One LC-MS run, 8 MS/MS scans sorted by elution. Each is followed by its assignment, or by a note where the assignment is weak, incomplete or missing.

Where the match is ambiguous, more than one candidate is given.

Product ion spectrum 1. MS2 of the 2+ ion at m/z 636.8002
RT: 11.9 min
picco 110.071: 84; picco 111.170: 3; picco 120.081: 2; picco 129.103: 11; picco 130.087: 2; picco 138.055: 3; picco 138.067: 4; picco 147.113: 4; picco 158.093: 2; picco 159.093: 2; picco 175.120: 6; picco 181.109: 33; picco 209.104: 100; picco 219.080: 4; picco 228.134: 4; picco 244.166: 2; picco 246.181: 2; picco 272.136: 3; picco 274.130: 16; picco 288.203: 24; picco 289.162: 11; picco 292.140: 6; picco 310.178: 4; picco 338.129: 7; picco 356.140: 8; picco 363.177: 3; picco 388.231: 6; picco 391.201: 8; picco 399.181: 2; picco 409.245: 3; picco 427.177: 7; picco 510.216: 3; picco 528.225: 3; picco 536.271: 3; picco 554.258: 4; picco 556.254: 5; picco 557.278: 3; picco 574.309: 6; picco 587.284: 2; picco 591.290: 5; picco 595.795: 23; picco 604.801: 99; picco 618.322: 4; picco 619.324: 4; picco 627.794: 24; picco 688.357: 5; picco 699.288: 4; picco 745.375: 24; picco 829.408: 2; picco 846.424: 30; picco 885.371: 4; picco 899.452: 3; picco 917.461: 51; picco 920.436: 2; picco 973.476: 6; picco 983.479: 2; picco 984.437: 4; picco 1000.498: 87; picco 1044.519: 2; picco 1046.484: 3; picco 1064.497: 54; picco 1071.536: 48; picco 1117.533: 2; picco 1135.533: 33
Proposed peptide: HAM[Oxidation]ATGNWVGGR
Probability: 0.99
Peak identities:
- y1, 175.120
- y3, 289.162
- y4, 388.231
- y5, 574.309
- y6, 688.357
- y7, 745.375
- y8, 846.424
- y9, 917.461
- y10, 1064.497
- y11, 1135.533
- b2, 209.104
- b3, 356.140
- b4, 427.177
- b5, 528.225
- b7, 699.288
- b8, 885.371
- b9, 984.437
- y1-17, 158.093
- y3-17, 272.136
- y9-18, 899.452
- y10-64, 1000.498
- y10-18, 1046.484
- y11-64, 1071.536
- y11-18, 1117.533
- b3-64, 292.140
- b3-18, 338.129
- b4-64, 363.177
- b5-18, 510.216
- b9-64, 920.436
- a2, 181.109
- a4, 399.181
- parent-64(2+), 604.801
- parent-18(2+), 627.794
- int(AM[Oxidation]), 219.080
- imm(H), 110.071
- imm(W), 159.093

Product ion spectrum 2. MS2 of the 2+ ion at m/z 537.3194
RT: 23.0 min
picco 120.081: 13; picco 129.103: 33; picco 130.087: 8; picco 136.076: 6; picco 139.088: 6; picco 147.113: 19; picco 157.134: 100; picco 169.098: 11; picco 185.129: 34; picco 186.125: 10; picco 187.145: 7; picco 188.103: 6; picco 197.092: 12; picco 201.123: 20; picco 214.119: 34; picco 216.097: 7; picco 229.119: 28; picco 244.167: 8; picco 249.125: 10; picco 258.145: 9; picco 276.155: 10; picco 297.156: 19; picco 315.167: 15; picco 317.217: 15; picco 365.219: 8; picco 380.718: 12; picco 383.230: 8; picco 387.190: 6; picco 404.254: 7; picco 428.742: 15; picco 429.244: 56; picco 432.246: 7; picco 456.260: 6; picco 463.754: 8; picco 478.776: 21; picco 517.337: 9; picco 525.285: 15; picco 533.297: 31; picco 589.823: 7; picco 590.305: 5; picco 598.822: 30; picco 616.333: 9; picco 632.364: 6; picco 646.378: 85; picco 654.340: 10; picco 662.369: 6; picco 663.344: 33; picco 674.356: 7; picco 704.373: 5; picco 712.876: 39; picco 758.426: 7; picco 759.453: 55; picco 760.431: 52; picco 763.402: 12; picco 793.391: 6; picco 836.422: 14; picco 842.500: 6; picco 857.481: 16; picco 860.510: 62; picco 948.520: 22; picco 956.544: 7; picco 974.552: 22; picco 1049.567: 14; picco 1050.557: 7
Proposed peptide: VNTIITDGIK
Probability: 0.90
Peak identities:
- y1, 147.113
- y3, 317.217
- y4, 432.246
- y5, 533.297
- y6, 646.378
- y8, 860.510
- y9, 974.552
- b2, 214.119
- b3, 315.167
- y1-18, 129.103
- y1-17, 130.087
- y5-18(2+), 258.145
- y8-18, 842.500
- y9-18, 956.544
- y9-18(2+), 478.776
- b2-17, 197.092
- b3-18, 297.156
- a2, 186.125
- int(ITDG), 387.190
Likely co-fragmented peptide: AIVEFTGKMDLKEK (3+, m/z 536.96): b2 185.129, y2 276.155, y3 404.254, y4 517.337, y5 632.364, y6 763.402, y8 948.520, y9 1049.567

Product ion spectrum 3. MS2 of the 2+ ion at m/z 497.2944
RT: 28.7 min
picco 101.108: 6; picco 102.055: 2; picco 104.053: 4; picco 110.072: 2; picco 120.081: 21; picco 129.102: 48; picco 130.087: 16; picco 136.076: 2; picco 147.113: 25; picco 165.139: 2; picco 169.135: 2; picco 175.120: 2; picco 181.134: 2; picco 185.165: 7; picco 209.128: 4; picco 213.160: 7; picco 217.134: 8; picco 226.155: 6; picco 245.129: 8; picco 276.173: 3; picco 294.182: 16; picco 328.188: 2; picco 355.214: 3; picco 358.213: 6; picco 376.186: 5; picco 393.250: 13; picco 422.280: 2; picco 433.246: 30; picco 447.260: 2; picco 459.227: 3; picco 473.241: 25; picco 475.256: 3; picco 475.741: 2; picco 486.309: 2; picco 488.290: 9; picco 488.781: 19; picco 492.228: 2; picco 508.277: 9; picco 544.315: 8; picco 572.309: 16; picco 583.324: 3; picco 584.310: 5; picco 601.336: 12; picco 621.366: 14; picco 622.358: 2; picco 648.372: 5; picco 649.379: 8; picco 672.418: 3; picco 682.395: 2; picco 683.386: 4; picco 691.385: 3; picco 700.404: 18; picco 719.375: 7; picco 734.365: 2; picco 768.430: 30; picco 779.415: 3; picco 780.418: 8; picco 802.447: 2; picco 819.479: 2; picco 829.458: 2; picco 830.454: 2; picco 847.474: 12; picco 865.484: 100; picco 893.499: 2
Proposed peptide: MIKVEVFK
Probability: 0.80
Other contenders: another sequence or form, 0.20
Peak identities:
- y1, 147.113
- y2, 294.182
- y3, 393.250
- y5, 621.366
- b2, 245.129
- b5, 601.336
- b6, 700.404
- b7, 847.474
- y1-18, 129.102
- y1-17, 130.087
- y2-18, 276.173
- b3-18, 355.214
- b5-18, 583.324
- b5-17, 584.310
- b6-18, 682.395
- b6-17, 683.386
- b7-18, 829.458
- b7-17, 830.454
- a2, 217.134
- a7, 819.479
- parent-18(2+), 488.290
- parent-17(2+), 488.781
- int(VEV), 328.188
- int(EVF), 376.186
- int(VEVF), 475.256
- imm(K), 101.108
- imm(E), 102.055
- imm(M), 104.053
- imm(F), 120.081

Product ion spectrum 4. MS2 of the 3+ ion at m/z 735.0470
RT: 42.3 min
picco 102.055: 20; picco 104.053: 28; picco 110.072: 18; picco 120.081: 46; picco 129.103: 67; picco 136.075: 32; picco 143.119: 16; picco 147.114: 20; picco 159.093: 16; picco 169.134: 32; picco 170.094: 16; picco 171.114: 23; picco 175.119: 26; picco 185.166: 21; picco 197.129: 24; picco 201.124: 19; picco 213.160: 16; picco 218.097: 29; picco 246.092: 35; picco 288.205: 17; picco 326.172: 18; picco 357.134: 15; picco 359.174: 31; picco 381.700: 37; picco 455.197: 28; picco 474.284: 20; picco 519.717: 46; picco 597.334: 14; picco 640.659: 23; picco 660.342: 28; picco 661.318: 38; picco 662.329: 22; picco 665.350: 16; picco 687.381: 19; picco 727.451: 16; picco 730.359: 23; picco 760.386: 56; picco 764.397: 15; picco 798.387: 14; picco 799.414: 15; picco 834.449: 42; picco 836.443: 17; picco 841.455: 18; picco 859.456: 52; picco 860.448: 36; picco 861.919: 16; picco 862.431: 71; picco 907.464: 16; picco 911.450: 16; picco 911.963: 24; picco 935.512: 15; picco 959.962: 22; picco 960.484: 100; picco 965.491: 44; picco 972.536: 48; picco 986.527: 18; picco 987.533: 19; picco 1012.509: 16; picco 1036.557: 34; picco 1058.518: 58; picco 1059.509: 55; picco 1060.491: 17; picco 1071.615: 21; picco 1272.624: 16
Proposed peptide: no confident match
Part of the spectrum fits: NMITGASQADAAVLVVNVDDAK (3+, m/z 734.71): y1 147.114, b2 246.092, b3 359.174, y6 661.318, y7 760.386, y8 859.456, y9 972.536

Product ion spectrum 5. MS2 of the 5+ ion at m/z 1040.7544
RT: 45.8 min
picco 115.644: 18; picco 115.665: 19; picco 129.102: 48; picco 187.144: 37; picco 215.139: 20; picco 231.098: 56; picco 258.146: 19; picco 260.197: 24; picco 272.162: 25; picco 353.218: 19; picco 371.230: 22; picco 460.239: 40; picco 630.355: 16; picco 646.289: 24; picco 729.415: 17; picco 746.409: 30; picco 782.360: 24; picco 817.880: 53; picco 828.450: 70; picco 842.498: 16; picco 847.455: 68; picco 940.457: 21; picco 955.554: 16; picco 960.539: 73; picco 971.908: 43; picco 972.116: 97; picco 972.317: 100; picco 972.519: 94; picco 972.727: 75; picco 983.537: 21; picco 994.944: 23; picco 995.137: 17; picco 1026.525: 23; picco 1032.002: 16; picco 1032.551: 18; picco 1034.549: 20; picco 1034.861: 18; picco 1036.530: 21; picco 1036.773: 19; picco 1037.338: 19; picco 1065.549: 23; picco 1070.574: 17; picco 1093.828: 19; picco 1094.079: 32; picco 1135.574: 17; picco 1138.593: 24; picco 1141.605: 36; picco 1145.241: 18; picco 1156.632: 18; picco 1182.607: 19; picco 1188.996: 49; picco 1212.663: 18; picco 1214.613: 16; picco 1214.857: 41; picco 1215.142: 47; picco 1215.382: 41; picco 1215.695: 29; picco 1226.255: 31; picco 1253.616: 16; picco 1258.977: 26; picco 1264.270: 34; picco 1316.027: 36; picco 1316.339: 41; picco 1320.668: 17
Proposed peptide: unidentified
Part of the spectrum fits: VGTIITATGYDEFDATKKEEYGYGVYDNVITTLEVER (4+, m/z 1040.77): b3 258.146, b4 371.230, y6 746.409, y7 847.455, y8 960.539

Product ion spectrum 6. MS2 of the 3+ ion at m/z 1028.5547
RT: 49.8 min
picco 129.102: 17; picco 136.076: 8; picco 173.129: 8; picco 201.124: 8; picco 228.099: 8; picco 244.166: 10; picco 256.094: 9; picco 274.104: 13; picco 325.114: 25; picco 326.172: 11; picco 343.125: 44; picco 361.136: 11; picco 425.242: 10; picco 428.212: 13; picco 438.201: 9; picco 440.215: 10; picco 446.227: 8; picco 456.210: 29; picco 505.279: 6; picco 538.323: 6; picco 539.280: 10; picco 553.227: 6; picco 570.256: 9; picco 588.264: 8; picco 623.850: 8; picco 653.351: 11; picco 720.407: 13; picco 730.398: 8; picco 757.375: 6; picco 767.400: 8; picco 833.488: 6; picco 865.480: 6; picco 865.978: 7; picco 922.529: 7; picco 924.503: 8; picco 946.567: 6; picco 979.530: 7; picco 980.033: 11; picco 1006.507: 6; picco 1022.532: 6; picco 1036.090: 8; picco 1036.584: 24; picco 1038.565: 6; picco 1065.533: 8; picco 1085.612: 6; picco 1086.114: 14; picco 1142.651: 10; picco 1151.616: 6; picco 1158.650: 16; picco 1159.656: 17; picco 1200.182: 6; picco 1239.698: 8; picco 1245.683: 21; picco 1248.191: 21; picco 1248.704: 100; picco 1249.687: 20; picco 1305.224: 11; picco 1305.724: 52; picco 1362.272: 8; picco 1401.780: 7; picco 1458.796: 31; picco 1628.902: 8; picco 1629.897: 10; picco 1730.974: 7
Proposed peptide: no reliable match

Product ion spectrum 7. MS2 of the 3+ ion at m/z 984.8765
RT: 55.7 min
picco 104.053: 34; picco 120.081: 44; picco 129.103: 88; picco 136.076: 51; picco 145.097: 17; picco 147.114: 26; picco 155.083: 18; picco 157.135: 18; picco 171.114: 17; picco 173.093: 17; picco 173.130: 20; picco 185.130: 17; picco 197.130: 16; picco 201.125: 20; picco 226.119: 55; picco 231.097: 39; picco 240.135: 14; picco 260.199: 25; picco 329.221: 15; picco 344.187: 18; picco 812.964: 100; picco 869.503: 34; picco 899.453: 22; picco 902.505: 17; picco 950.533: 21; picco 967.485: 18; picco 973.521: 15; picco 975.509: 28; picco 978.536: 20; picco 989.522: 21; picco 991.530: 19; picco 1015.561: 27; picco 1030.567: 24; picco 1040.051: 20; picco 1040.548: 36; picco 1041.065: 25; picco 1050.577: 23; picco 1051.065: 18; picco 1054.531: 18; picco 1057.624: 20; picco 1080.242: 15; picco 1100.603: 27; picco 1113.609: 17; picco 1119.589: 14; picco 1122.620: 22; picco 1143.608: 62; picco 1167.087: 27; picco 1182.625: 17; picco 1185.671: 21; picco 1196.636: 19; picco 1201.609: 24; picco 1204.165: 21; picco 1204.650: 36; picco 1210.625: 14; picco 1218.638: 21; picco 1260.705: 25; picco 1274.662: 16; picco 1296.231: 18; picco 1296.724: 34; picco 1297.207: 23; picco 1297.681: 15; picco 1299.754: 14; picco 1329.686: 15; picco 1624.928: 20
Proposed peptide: no confident match

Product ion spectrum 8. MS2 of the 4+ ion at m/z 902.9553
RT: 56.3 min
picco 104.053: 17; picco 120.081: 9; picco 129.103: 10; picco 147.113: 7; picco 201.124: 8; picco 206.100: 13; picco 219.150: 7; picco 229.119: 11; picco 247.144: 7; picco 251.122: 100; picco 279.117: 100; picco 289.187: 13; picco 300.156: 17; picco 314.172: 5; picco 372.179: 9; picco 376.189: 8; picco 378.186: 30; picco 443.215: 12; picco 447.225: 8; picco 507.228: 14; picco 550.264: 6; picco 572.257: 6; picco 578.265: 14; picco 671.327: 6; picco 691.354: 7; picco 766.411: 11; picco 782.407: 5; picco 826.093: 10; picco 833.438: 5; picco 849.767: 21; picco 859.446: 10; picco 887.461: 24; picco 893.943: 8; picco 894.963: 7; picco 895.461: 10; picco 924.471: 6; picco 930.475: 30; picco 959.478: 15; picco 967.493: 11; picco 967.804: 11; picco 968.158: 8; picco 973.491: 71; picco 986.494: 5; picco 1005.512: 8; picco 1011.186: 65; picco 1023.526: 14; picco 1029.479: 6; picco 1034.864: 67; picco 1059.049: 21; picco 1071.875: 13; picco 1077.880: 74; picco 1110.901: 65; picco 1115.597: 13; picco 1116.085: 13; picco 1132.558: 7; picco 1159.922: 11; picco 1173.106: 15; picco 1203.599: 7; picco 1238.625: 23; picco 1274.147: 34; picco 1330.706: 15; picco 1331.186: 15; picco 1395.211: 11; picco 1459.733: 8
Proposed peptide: no peptide assigned

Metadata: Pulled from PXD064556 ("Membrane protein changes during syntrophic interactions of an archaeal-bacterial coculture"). The study covers Nitratidesulfovibrio vulgaris str. Hildenborough and Methanococcus maripaludis S2. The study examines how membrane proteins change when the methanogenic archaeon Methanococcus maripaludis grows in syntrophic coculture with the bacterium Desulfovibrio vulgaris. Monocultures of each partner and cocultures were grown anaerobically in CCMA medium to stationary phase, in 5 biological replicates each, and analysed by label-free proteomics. Experimental condition: treatment: monoculture; material: whole cells; medium: CCMA medium, anaerobic, 37 °C; time: stationary phase. Enzyme used for proteolysis: trypsin. Fragment spectra were generated by HCD and measured on Orbitrap Exploris 480.